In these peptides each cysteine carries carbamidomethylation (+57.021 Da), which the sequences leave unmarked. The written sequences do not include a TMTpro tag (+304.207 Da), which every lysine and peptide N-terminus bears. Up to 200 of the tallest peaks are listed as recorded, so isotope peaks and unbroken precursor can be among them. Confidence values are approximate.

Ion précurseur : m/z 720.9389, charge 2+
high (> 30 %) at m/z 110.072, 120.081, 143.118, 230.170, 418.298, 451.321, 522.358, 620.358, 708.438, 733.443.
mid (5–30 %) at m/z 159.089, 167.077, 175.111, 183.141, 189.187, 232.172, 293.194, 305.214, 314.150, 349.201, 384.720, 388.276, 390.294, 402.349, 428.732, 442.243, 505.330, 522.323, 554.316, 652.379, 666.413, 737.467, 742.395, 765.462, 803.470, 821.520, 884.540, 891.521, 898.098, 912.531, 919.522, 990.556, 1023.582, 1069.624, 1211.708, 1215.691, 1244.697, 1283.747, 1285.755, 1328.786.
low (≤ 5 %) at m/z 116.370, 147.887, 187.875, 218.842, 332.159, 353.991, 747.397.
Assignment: LSDIWAK
Probability correct: 0.99
Other contenders: none
Modifications: only the fixed ones
Theoretical neutral mass: 1439.8633 Da
Precursor mass error: -0.1 ppm
Bonds covered: 6 of 6
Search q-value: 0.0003
Protein: 7-dehydrocholesterol reductase (DHCR7, Q9UBM7)
Location: 82-88
Taxon: Homo sapiens
Neutral mass: 1439.863 Da
Stretches of unproven order: none
Ion assignments: tag ion at 305.214, b1 at 418.298, y1 at 451.321, b2 at 505.330, y2 at 522.358, b3 at 620.358, y3 at 708.438, b4 at 733.443, y4 at 821.520, a5 at 891.521, b5 at 919.522, b6 at 990.556, y6 at 1023.582

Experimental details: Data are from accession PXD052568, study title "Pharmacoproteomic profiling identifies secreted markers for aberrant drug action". Organism(s): Homo sapiens. Secretome or cell samples prepared by SP3 with trypsin/LysC digestion, TMT or TMTpro labelling, and high-pH reversed-phase fractionation. Nano-LC C18 (50 cm) separation, data-dependent HCD on Q Exactive or Orbitrap Fusion Lumos. Experimental condition: strain: HepaRG. Proteolytic enzyme: trypsin.